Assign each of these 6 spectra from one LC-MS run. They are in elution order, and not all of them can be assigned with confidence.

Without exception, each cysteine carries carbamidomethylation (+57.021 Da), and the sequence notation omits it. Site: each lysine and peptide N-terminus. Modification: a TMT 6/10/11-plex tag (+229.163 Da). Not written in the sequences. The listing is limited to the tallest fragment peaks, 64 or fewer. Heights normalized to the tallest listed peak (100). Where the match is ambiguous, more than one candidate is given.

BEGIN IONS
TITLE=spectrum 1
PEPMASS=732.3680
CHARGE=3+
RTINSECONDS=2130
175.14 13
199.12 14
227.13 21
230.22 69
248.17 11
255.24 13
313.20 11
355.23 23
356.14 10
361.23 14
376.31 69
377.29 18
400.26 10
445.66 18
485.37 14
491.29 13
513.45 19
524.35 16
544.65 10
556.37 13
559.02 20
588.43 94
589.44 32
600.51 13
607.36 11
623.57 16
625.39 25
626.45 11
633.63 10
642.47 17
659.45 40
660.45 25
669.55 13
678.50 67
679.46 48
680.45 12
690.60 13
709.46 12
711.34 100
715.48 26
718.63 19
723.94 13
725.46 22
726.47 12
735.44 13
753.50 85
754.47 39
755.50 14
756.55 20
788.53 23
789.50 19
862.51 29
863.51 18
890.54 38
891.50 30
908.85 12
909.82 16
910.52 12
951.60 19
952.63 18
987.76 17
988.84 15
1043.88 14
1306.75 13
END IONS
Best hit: MYTQHPEQYEAPDK (confidence 99%)
Precursor mass error: +2.3 ppm | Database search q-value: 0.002 | Taxon: Homo sapiens
Peak labels:
376.31  y1+
491.29  y2+
588.43  y3+
659.45  y4+
788.53  y5+
951.60  y6+
361.23  b1+
524.35  b2+
625.39  b3+
753.50  b4+
890.54  b5+
559.02  b7++
910.52  b13++
642.47  y4-NH3+
607.36  b3-H2O+
735.44  b4-H2O+
725.46  a4+
862.51  a5+
377.29  y1+ isotope
589.44  y3+ isotope
626.45  b3+ isotope
754.47  b4+ isotope

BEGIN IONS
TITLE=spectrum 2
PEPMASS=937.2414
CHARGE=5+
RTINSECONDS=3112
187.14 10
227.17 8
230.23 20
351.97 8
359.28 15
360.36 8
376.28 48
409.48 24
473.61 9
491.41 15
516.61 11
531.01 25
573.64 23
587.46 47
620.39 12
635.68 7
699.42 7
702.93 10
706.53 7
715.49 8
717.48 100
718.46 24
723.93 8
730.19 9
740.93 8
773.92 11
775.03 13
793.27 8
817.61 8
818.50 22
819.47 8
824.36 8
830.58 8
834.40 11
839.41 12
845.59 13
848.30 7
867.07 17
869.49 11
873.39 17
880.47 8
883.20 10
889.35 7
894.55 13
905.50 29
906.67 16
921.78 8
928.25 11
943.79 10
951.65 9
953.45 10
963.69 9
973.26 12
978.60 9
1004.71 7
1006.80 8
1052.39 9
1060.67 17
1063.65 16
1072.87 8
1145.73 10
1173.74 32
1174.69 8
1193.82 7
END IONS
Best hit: KDDENIPM[Oxidation]ETEETHLEETTESQQNGEEGTSTPEDK picked at isotope +1 (confidence 95%)
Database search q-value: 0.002 | Taxon: Homo sapiens
Peak labels:
376.28  y1+
491.41  y2+
620.39  y3+
717.48  y4+
818.50  y5+
905.50  y6+
1063.65  y8+
587.46  b1+
351.97  b2++
817.61  b3+
409.48  b3++
1060.67  b5+
531.01  b5++
1173.74  b6+
773.92  b9++
953.45  b12++
1072.87  b14++
1193.82  b16++
839.41  b17+++
699.42  y4-H2O+
1145.73  a6+
359.28  y1-NH3+ or y4++
718.46  y4+ isotope
819.47  y5+ isotope
906.67  y6+ isotope

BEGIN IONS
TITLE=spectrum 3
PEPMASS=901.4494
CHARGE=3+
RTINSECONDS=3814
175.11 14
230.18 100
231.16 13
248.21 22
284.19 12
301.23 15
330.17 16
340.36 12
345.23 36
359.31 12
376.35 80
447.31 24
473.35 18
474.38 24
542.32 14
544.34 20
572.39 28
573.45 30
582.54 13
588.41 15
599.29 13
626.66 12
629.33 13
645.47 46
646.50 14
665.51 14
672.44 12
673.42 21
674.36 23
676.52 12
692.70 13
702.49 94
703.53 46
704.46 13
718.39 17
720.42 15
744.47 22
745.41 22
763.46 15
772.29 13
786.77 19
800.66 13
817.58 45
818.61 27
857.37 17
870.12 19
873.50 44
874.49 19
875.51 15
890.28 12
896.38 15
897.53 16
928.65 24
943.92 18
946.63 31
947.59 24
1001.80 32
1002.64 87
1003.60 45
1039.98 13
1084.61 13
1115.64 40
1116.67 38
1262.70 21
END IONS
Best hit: DQVTAQ[Deamidated]EIFQDNHEDGPTAK (confidence 55%); DQ[Deamidated]VTAQEIFQDNHEDGPTAK (confidence 40%)
The peaks do not settle the modification site.
Taxon: Homo sapiens
Peak labels for the leading candidate:
376.35  y1+
447.31  y2+
645.47  y4+
702.49  y5+
817.58  y6+
946.63  y7+
542.32  y8++
345.23  b1+
473.35  b2+
572.39  b3+
673.42  b4+
744.47  b5+
873.50  b6+
1002.64  b7+
1262.70  b9+
359.31  y1-NH3+
870.12  b13-H2O++
544.34  a3+
1115.64  b8+ or y18++
646.50  y4+ isotope
703.53  y5+ isotope
818.61  y6+ isotope
874.49  b6+ isotope
1003.60  b7+ isotope

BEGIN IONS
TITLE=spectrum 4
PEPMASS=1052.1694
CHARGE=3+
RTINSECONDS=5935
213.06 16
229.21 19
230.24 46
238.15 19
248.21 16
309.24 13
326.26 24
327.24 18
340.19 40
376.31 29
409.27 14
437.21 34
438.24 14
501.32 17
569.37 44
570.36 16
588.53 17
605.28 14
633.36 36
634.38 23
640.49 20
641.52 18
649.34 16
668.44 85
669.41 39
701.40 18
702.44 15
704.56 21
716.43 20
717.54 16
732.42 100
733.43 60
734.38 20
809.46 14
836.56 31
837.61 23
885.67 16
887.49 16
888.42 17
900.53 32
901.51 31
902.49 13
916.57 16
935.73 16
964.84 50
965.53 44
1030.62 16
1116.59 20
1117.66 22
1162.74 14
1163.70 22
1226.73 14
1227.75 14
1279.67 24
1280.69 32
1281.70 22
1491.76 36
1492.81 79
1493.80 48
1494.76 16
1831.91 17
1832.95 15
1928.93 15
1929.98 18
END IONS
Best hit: M[Oxidation]GQAVPAPTGAPPGGQPDYSAAWAEYYR picked at isotope +1 (confidence 75%); M[Oxidation]GQAVPAPTGAPPGGQ[Deamidated]PDYSAAWAEYYR (confidence 10%)
Either deamidation, or the instrument picked a heavier isotope.
Taxon: Homo sapiens
Peak labels for the leading candidate:
501.32  y3+
701.40  y5+
887.49  y6+
1116.59  y9+
1279.67  y10+
640.49  y10++
1491.76  y12+
964.84  y17++
633.36  b4+
732.42  b5+
900.53  b7+
1226.73  b11+
733.43  b5+ isotope

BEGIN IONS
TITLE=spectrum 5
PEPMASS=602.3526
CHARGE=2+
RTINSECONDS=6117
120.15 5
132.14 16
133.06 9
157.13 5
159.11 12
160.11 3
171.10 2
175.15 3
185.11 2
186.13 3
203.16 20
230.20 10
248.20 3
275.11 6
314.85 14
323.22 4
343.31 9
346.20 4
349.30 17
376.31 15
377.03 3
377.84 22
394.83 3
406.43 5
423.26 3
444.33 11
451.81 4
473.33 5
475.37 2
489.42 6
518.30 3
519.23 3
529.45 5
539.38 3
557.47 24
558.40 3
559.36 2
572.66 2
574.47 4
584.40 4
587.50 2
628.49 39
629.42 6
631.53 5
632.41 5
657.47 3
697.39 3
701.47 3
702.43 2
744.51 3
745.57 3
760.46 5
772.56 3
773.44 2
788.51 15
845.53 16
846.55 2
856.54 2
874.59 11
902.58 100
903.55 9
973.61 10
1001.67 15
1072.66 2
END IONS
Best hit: LTLACGGVAL (confidence 99%)
Precursor mass error: +0.9 ppm | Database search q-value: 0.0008 | Taxon: Homo sapiens
Peak labels:
132.14  y1+
203.16  y2+
760.46  y8+
343.31  b1+
444.33  b2+
557.47  b3+
628.49  b4+
788.51  b5+
845.53  b6+
902.58  b7+
1001.67  b8+
1072.66  b9+
185.11  y2-H2O+
539.38  b3-H2O+
529.45  a3+
874.59  a7+
973.61  a8+
558.40  b3+ isotope
629.42  b4+ isotope
846.55  b6+ isotope
903.55  b7+ isotope

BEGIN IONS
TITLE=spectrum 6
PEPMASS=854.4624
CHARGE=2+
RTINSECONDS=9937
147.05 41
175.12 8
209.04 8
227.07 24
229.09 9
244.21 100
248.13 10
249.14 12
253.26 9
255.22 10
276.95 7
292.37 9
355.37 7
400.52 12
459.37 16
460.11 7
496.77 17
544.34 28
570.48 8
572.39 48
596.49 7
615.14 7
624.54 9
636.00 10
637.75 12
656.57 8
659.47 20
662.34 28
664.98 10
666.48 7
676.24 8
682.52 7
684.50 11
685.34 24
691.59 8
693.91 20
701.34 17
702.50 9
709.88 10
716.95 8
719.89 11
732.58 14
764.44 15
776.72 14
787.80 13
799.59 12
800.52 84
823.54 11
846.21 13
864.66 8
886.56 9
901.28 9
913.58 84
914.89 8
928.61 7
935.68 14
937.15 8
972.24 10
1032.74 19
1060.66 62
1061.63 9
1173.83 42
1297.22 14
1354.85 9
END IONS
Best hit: DNIIDLFLYQPQ (confidence 99%)
Precursor mass error: +1.2 ppm | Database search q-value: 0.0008 | Taxon: Homo sapiens
Peak labels:
147.05  y1+
244.21  y2+
459.37  b2+
572.39  b3+
685.34  b4+
800.52  b5+
913.58  b6+
1060.66  b7+
1173.83  b8+
227.07  y2-NH3+
355.37  y3-NH3+
544.34  a3+
1061.63  b7+ isotope

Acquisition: The sample derives from Homo sapiens. Proteolysis was carried out with trypsin. The fragmentation method was HCD, and the measurements were made on Orbitrap Fusion. Low-resolution MS/MS; allow 0.5 m/z on fragment masses.